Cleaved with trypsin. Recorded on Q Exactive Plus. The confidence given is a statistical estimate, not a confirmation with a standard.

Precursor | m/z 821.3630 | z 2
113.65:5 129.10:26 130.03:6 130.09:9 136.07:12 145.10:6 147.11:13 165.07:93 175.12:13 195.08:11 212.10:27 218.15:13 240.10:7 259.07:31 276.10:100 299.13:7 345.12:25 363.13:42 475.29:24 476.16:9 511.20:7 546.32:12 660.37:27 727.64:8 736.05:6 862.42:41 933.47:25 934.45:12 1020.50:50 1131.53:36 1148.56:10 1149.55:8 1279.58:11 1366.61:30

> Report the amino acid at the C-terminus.
The residue is lysine (K).

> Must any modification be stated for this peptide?
Yep: oxidation on M1.

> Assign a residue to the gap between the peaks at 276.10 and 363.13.
The gap is 87.03, which matches serine (S), residue mass 87.03.

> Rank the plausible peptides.
M[Oxidation]QSMQSASDNAGSLAK (99%)

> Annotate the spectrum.
129.10 y1-H2O; 130.09 y1-NH3; 147.11 y1; 212.10 b2-CH4SO; 218.15 y2; 259.07 b2-NH3; 276.10 b2; 299.13 b3-CH4SO; 345.12 b3-H2O; 363.13 b3; 475.29 y5; 476.16 b4-H2O; 546.32 y6; 660.37 y7; 862.42 y9; 933.47 y10; 1020.50 y11; 1131.53 y12-NH3; 1148.56 y12; 1279.58 y13; 1366.61 y14

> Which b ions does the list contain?
b2 and b3.

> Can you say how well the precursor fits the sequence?
m/z calculated: 821.3640. Resulting error: -1.2 ppm.

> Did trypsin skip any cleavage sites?
Zero.